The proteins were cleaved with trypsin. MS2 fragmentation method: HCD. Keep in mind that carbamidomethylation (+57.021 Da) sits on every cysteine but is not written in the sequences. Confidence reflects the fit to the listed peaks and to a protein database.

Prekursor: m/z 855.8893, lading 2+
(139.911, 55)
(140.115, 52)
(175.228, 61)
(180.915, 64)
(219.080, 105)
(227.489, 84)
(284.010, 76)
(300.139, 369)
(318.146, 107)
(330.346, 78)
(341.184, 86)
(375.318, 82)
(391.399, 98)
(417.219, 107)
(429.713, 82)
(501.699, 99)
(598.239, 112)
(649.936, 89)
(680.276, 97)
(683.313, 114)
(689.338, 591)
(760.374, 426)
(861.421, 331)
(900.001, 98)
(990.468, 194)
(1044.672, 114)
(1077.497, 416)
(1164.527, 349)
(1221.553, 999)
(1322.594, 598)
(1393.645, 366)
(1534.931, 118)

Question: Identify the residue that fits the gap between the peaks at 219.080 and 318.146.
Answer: Taking the difference yields 99.066, in agreement with valine (V), residue mass 99.068.

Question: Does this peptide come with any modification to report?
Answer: No, nothing to report.

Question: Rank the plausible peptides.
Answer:
1) MSVATGSSETAGGASGGGAR [0.99]

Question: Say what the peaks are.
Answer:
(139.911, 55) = ?
(140.115, 52) = ?
(175.228, 61) = ?
(180.915, 64) = ?
(219.080, 105) = b2
(227.489, 84) = ?
(284.010, 76) = ?
(300.139, 369) = b3-H2O
(318.146, 107) = b3
(330.346, 78) = ?
(341.184, 86) = ?
(375.318, 82) = ?
(391.399, 98) = ?
(417.219, 107) = y5
(429.713, 82) = ?
(501.699, 99) = ?
(598.239, 112) = ?
(649.936, 89) = ?
(680.276, 97) = ?
(683.313, 114) = ?
(689.338, 591) = y9
(760.374, 426) = y10
(861.421, 331) = y11
(900.001, 98) = ?
(990.468, 194) = y12
(1044.672, 114) = ?
(1077.497, 416) = y13
(1164.527, 349) = y14
(1221.553, 999) = y15
(1322.594, 598) = y16
(1393.645, 366) = y17
(1534.931, 118) = ?

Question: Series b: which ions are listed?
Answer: b2 and b3.

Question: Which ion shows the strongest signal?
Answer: m/z: 1221.553 | Ion: y15 | Description: the last 15 residues (GSSETAGGASGGGAR), charge 1+